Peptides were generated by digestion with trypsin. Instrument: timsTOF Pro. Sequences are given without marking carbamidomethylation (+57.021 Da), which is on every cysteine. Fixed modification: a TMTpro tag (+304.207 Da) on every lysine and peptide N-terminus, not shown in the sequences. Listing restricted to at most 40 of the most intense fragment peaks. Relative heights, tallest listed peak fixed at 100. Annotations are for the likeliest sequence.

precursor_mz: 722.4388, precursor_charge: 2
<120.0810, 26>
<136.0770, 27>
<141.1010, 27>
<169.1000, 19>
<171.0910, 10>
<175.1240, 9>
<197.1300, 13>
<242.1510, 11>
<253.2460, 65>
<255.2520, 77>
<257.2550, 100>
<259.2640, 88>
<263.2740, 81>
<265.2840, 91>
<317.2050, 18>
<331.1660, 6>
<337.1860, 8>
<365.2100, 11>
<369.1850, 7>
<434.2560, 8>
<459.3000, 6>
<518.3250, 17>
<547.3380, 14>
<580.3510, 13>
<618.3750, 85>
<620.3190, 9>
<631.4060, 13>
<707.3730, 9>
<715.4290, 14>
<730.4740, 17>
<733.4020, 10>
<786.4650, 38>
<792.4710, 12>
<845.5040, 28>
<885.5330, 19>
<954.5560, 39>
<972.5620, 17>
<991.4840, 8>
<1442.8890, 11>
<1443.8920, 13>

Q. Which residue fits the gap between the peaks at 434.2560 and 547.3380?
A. A residue mass of 113.0841, that of leucine or isoleucine (L/I), matches the observed gap of 113.0820.

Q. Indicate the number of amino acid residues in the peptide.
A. Number of residues: 11.

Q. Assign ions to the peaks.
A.
- 242.1510: y_2-H2O
- 434.2560: b_1
- 547.3380: b_2
- 618.3750: b_3
- 715.4290: b_4
- 786.4650: b_5
- 885.5330: b_6
- 954.5560: b_7-H2O
- 972.5620: b_7

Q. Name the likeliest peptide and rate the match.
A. ELAPAVSVLQL (0.99)

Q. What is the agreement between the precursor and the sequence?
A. Against the calculated m/z of 722.4407, the error is -2.7 ppm.

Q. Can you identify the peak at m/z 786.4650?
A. m/z 786.4650 is assigned as b_5, that is, the first 5 residues (ELAPA), charge 1+.

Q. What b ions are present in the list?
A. b1, b2, b3, b4, b5, b6 and b7.

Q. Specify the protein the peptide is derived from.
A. Coatomer subunit gamma (Copg2, A0A9J7F3U9), residues 321 to 331 (shared; other genes: 3).